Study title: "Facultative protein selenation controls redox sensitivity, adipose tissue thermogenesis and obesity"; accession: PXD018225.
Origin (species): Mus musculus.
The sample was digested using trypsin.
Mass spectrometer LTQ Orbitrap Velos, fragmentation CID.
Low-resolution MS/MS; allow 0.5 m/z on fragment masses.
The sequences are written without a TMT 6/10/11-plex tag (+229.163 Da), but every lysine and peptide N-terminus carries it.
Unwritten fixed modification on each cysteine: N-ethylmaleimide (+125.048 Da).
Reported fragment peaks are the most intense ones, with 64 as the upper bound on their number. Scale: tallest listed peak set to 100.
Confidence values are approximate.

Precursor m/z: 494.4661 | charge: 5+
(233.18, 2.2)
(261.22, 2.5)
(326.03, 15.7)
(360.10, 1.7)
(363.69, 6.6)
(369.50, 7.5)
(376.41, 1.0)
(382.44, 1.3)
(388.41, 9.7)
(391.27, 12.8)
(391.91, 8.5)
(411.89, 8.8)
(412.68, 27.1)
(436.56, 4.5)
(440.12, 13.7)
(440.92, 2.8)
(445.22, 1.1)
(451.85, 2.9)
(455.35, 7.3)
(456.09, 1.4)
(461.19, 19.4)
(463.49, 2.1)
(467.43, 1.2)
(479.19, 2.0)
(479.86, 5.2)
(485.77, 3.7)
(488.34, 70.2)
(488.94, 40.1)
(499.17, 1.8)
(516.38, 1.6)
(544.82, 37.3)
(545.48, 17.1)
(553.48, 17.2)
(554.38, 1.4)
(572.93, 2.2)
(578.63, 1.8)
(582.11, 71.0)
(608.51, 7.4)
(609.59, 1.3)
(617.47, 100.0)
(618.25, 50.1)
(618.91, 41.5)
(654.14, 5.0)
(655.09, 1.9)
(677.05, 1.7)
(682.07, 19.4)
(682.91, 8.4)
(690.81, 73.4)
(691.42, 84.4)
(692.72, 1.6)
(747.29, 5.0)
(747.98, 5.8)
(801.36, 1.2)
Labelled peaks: y6^2 = 391.27 | y8^2 +PP = 488.34 | y9^2 +L = 544.82 | y10^3 +F = 412.68 | y11^2 +A = 654.14 | b5^2 = 411.89 | b7^2 +GP = 488.94 | b9^2 +EG = 582.11 | b10^2 +A = 617.47 | b11^2 +F = 690.81 | b10-H2O^2 = 608.51 | b6^2 or y7^2 = 440.12 | b8^2 or b2 = 553.48 | b11-H2O^2 or y12^2 = 682.07
Candidate: WHLGVGPEGAFLPPHQGFHR (0.99)
Modifications: only the fixed ones; Calculated mass: 2467.2865 Da; Matched intensity: 60%; Bonds covered: 7 of 19; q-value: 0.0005; Protein: Arylsulfatase A (Arsa, P50428); Observed mass: 2467.294 Da